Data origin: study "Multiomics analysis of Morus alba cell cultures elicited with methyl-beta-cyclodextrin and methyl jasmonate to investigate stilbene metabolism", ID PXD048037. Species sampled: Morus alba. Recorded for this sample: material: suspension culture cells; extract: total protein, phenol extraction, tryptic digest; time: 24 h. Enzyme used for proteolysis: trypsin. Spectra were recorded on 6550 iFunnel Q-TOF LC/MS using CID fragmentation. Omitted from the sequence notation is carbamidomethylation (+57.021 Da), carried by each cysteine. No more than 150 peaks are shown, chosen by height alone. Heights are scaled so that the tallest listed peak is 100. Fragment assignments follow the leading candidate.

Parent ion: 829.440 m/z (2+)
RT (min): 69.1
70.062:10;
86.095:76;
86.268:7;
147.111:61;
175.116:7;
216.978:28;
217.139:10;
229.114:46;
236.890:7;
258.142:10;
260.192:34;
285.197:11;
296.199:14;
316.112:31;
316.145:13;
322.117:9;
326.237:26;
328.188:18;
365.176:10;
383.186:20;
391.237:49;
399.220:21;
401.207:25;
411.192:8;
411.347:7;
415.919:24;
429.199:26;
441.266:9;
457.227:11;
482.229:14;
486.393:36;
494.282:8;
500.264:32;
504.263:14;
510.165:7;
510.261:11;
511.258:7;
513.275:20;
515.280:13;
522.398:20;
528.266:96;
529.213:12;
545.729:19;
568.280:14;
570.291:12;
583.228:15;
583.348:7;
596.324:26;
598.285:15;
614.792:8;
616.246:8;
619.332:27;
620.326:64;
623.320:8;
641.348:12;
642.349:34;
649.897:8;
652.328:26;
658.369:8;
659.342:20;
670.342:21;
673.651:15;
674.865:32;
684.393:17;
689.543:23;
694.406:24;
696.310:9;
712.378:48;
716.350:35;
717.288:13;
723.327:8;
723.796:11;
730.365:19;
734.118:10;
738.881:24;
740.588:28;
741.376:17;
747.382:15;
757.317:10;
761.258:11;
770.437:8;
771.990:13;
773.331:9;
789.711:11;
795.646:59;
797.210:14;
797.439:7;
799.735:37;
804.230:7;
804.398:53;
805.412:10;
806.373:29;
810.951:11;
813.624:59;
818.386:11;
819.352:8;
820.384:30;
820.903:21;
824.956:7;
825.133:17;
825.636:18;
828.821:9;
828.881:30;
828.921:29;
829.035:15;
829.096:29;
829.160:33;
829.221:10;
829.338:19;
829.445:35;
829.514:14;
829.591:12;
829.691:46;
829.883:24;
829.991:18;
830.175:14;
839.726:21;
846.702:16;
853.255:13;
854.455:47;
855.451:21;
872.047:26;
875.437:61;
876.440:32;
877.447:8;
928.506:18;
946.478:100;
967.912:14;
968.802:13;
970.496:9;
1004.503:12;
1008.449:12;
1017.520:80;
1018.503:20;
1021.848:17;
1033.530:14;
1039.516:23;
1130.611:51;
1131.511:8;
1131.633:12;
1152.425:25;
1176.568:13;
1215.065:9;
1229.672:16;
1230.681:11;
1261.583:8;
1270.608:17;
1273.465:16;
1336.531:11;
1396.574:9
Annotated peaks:
  70.062 imm. P
  86.095 imm. L/I
  147.111 y1
  260.192 y2
  316.112 b3
  391.237 y3
  399.220 int(ADIV)
  411.192 b4-H2O
  429.199 b4
  441.266 int(DIVI)
  500.264 a5
  504.263 y4-H2O
  510.261 b5-H2O
  528.266 b5
  619.332 y5
  641.348 b6
  684.393 a7
  712.378 b7
  730.365 y6-NH3
  747.382 y6
  804.398 y7
  820.903 precursor-NH3^2+
  854.455 b9
  855.451 b9 13C
  875.437 y8
  876.440 y8 13C
  877.447 y8 13C2
  946.478 y9
  1017.520 y10
  1039.516 b11
  1130.611 y11
  1229.672 y12
  1230.681 y12 13C
First choice: EADIVIAAAGQPMMIK
Confidence: near certain
Not ruled out: none
Chemical formula: C72H124N18O22S2
Theoretical neutral mass: 1656.8579 Da
Share of listed intensity explained: 36%
Cleavages seen: 12 of 15
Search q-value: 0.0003
Protein: Bifunctional protein FolD (L484_009083, W9R8B6)
Observed mass: 1656.865 Da